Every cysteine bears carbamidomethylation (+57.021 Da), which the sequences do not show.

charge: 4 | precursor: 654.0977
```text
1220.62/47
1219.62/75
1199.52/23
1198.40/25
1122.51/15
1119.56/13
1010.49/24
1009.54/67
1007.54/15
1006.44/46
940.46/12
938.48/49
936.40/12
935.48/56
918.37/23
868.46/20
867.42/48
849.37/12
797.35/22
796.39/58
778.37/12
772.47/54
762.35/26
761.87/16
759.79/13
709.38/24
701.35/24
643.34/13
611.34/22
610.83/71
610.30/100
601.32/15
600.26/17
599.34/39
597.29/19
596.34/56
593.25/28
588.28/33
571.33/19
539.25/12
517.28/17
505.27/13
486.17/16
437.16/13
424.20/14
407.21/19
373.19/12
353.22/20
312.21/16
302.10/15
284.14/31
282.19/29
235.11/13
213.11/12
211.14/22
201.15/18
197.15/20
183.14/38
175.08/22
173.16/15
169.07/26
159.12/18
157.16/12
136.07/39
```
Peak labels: 175.08 [y1]; 312.21 [y2]; 539.25 [y4]; 596.34 [y5]; 709.38 [y6]; 796.39 [y7]; 867.42 [y8]; 938.48 [y9]; 1009.54 [y10]; 1122.51 [y11]; 1219.62 [y12]; 610.30 [y12²⁺]; 407.21 [y12³⁺]; 486.17 [b4]; 599.34 [b5]; 762.35 [b6]; 849.37 [b7]; 1198.40 [b10]; 778.37 [y7-H2O]; 211.14 [b2-NH3]; 918.37 [b8-H2O]; 571.33 [a5]; 136.07 [imm. Y]; 597.29 [y5 isotope]; 600.26 [b5 isotope]; 797.35 [y7 isotope]; 868.46 [y8 isotope]; 1010.49 [y10 isotope]; 1199.52 [b10 isotope]; 1220.62 [y12 isotope]
Top candidate: KVEELYSSFDPVPLAAASLGQVHR
Confidence in the match: very high, 99%
Calculated mass: 2612.3599 Da | Intensity explained: 55% | Bonds covered: 16 of 23 | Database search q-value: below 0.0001 | Source protein: ABC-1 (Tery_3425, Q10Z03) | Protein positions: 129-152 | Taxon: Trichodesmium erythraeum | Measured neutral mass: 2612.362 Da | Residues the ladder does not order: K1-E4, S8-D10, P11-V12, Q21-V22

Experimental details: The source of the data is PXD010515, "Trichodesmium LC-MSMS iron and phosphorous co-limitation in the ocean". Organism: Trichodesmium erythraeum IMS101. The proteins had been digested by trypsin. The instrument in this experiment was Orbitrap Fusion. Low-resolution MS/MS; allow 0.5 m/z on fragment masses.